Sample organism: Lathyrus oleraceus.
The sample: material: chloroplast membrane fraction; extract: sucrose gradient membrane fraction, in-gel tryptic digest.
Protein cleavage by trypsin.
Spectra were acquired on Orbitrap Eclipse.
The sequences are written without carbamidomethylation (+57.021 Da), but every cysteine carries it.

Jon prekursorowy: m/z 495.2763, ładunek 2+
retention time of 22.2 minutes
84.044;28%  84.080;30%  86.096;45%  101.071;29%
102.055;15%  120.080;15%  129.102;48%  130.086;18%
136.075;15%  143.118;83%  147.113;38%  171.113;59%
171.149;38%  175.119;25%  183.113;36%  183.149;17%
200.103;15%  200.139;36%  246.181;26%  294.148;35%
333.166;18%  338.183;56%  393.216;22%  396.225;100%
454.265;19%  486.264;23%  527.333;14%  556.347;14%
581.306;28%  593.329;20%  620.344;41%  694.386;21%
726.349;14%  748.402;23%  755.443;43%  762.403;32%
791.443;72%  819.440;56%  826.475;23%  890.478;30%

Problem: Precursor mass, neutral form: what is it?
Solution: Subtract 1.00728 from the m/z and multiply the result by 2: 988.538 Da.

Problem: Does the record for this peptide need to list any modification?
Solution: Yes, as follows: oxidation on M8.

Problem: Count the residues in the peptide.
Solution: 9 residues long.

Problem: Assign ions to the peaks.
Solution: 143.118 -> a2+, 171.113 -> b2+, 819.440 -> y7+, 129.102 -> y1-H2O+, 86.096 -> immonium L/I, 755.443 -> y7-CH4SO+, 620.344 -> y5+, 147.113 -> y1+, 294.148 -> y2+, 890.478 -> y8+, 84.080 -> immonium K-NH3, 101.071 -> immonium Q, 84.044 -> immonium Q-NH3, 826.475 -> y8-CH4SO+, 748.402 -> y6+, 393.216 -> y3+, 130.086 -> y1-NH3+, 556.347 -> y5-CH4SO+

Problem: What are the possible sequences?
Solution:
1. VAAQNLVM[+15.9949]K (firm, 99%)

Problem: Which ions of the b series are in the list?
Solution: b2.

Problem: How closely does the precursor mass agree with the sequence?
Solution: Referenced to the computed m/z of 495.2761, the error is +0.5 ppm.